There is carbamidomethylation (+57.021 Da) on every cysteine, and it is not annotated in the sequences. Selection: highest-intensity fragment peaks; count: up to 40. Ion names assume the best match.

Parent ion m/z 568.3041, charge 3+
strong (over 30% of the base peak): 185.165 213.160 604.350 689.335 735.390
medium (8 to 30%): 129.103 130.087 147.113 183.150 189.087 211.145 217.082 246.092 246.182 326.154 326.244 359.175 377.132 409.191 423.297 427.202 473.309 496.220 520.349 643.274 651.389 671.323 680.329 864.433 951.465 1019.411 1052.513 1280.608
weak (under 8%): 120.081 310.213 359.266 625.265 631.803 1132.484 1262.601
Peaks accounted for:
129.103 y1-H2O+
130.087 y1-NH3+
147.113 y1+
183.150 int. IP-CO
185.165 a2+
189.087 int. TS
211.145 int. IP
213.160 b2+
217.082 int. SE
246.092 int. MN
246.182 y2+
326.154 int. PPM
326.244 b3+
359.175 int. MNL
359.266 y3+
377.132 int. MMN
423.297 b4+
427.202 int. PPMT
473.309 y4+
520.349 b5+
604.350 y5+
631.803 y11-H2O++
643.274 int. PPMTSE
651.389 b6+
680.329 y12-H2O++
689.335 y12++
735.390 y6+
864.433 y7+
951.465 y8+
1052.513 y9+
1262.601 y11-H2O+
1280.608 y11+
Putative peptide: VIIPPMTSEMMNLVK (99%)
Modifications: none; Monoisotopic mass: 1701.8868 Da; Precursor error: +2.2 ppm; Explained intensity: 90%; Bond coverage: 13 of 14; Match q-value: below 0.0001; Taxon: Photorhabdus laumondii

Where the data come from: The sample was sourced from Photorhabdus laumondii. Proteolysis: trypsin. Measurements were performed with Q Exactive as the instrument.